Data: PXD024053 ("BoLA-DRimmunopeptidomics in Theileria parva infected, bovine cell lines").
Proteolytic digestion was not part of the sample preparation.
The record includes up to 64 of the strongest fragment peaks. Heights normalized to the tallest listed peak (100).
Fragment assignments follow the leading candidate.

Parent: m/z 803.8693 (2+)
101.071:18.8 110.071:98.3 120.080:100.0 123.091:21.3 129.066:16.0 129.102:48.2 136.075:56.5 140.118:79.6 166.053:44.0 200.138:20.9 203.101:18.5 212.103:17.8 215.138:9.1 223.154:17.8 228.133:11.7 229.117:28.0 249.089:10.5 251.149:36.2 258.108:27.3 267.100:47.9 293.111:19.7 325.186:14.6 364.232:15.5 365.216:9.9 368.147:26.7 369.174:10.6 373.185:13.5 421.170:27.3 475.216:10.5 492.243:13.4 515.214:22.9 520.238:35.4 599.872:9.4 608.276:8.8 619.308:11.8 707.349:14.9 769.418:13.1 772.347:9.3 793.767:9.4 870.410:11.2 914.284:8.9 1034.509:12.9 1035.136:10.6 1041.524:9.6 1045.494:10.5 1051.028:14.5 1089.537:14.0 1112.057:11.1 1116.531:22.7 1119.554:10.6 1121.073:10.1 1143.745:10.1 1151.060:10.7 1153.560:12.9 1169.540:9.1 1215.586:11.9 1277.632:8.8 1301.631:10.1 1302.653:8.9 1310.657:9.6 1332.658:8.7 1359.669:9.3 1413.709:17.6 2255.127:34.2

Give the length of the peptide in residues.
It has 15 residues.

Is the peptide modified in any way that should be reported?
Yes, specifically oxidation on M15.

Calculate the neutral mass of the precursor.
1605.724 Da, found by subtracting 1.00728 from the m/z and multiplying the difference by 2.

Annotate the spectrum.
166.053: y1 +M[Oxidation]; 267.100: y2 +T; 368.147: y3 +T; 515.214: y4 +F; 772.347: y7 +TGV; 129.066: b2 +GA; 258.108: b3 +E; 421.170: b4 +Y; 520.238: b5 +V; 619.308: b6 +V; 203.101: y2-CH4SO; 249.089: y2-H2O; 101.071: a2; 492.243: a5; 120.080: immonium F; 136.075: immonium Y

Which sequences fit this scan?
* GAEYVVESTGVFTTM[Oxidation] - 0.99

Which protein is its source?
Glyceraldehyde-3-phosphate dehydrogenase (GAPDH, P10096), residues 89 to 103; number of other genes with the same peptide: 5.

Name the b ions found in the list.
b2, b3, b4, b5 and b6.